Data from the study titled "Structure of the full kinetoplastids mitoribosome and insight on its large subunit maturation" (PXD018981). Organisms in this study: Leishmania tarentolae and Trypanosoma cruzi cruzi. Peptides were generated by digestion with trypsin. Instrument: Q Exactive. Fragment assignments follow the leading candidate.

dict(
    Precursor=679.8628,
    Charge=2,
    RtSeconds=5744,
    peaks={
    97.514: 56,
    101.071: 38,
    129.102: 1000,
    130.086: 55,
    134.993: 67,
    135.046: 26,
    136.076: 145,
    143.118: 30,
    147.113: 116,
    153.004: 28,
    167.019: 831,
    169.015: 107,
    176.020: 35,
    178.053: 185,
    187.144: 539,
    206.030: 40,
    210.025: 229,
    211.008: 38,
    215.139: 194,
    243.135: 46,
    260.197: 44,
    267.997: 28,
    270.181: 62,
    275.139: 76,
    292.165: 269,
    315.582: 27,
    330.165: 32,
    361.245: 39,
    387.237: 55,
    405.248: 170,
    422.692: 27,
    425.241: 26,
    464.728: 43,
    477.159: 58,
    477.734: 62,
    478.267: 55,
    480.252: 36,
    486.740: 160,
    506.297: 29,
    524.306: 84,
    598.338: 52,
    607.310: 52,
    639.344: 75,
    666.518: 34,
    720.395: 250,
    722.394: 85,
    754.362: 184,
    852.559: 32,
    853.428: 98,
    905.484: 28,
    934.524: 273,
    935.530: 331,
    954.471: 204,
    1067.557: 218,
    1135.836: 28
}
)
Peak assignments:
147.113	y(1) +K
260.197	y(2) +I
361.245	y(3) +T
524.306	y(4) +Y
639.344	y(5) +D
754.362	y(6) +N[Deamidated]
853.428	y(7) +V
954.471	y(8) +T
477.734	y(8) 2+
1067.557	y(9) +I
598.338	y(10) 2+ +K
292.165	b(2) +YK
405.248	b(3) +I
506.297	b(4) +T
720.395	b(6) +VN[Deamidated]
129.102	y(1)-H2O
130.086	y(1)-NH3
275.139	b(2)-NH3
387.237	b(3)-H2O
136.076	imm(Y)
Potential peptides:
1. YKITVN[Deamidated]DYTIK | 99%
Elemental formula: C63H99N13O20; Explained intensity: 45%; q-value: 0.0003